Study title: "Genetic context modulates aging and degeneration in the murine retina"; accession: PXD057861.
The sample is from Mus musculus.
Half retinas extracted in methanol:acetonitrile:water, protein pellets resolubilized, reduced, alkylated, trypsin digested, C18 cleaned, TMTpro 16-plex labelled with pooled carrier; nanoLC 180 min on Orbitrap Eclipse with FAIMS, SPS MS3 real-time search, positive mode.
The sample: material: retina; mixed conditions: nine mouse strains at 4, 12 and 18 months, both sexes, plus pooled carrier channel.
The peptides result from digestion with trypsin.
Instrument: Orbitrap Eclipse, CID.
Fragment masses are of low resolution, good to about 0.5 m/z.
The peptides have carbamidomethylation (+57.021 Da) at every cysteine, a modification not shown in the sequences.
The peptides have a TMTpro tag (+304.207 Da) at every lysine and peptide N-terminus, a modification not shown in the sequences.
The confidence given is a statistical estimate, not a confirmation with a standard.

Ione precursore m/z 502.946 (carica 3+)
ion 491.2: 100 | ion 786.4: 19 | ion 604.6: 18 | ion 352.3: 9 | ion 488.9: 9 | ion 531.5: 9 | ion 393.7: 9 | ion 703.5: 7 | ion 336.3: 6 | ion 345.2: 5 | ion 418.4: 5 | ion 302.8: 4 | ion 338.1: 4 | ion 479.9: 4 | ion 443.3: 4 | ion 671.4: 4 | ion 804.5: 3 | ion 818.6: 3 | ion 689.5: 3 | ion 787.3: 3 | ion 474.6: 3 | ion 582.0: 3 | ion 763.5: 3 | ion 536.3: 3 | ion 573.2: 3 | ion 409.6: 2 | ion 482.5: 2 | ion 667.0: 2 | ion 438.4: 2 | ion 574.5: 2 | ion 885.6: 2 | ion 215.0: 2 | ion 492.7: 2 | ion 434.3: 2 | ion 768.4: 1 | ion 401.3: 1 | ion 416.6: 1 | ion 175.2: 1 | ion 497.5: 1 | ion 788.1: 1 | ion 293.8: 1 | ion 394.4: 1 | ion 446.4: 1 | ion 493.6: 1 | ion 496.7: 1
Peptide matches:
- IWVDGTGEGLR	secure, 99%
Elemental formula: C61[13C]7H108N16[15N]2O20
Matched intensity: 44%
Bond coverage: 8 of 10
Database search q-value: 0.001
Species: Mus musculus
Peptide ends: one end was not made by the enzyme
Matched peaks:
ion 491.2: 100 unknown | ion 786.4: 19 y8-H2O | ion 604.6: 18 b2 | ion 352.3: 9 b3^2 | ion 488.9: 9 b6^2 | ion 531.5: 9 y5 | ion 393.7: 9 y8-H2O^2 | ion 703.5: 7 b3 | ion 336.3: 6 y7-H2O^2 | ion 345.2: 5 unknown | ion 418.4: 5 b1 | ion 302.8: 4 unknown | ion 338.1: 4 unknown | ion 479.9: 4 b6-H2O^2 | ion 443.3: 4 unknown | ion 671.4: 4 y7-H2O | ion 804.5: 3 y8 | ion 818.6: 3 b4 | ion 689.5: 3 y7 | ion 787.3: 3 y8-H2O iso1 | ion 474.6: 3 unknown | ion 582.0: 3 b8^2 | ion 763.5: 3 unknown | ion 536.3: 3 unknown | ion 573.2: 3 unknown | ion 409.6: 2 unknown | ion 482.5: 2 unknown | ion 667.0: 2 b10^2 | ion 438.4: 2 b5^2 | ion 574.5: 2 unknown | ion 885.6: 2 unknown | ion 215.0: 2 unknown | ion 492.7: 2 unknown | ion 434.3: 2 unknown | ion 768.4: 1 unknown | ion 401.3: 1 unknown | ion 416.6: 1 unknown | ion 175.2: 1 unknown | ion 497.5: 1 unknown | ion 788.1: 1 unknown | ion 293.8: 1 unknown | ion 394.4: 1 unknown | ion 446.4: 1 unknown | ion 493.6: 1 unknown | ion 496.7: 1 unknown